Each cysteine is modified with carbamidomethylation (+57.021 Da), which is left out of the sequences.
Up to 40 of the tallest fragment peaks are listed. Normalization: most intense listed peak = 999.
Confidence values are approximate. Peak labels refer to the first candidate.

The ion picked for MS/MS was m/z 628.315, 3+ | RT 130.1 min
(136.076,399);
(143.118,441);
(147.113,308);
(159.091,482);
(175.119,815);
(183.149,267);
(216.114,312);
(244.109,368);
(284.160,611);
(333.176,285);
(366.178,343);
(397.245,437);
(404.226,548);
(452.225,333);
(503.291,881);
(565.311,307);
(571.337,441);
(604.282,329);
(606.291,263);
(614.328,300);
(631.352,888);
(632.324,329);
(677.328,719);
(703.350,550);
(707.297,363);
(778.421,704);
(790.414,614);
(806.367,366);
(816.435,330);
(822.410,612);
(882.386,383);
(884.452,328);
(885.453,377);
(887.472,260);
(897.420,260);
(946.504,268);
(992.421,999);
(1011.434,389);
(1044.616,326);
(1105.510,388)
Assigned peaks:
175.119 → y1+
404.226 → y3+
503.291 → y4+
631.352 → y5+
778.421 → y6+
884.452 → y15++
366.178 → b3+
707.297 → b6+
806.367 → b7+
992.421 → b9+
1105.510 → b10+
614.328 → y5-NH3+
First choice: DLHPDEVADLFQVTQR (almost certain, 99%)
Bond coverage: 10 of 15; From protein: Bis(5'-adenosyl)-triphosphatase (Fhit, O89106); Residues: 49-64; Protein's organism: Mus musculus; Order not fixed by the main ion series: L2-H3, P4-E6, A8-D9, T14-Q15

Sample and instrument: Organism: Mus musculus. Conditions of this sample: genotype: wild type. The digest was prepared with trypsin. Instrument used: Q Exactive Plus. Fragmentation used: HCD.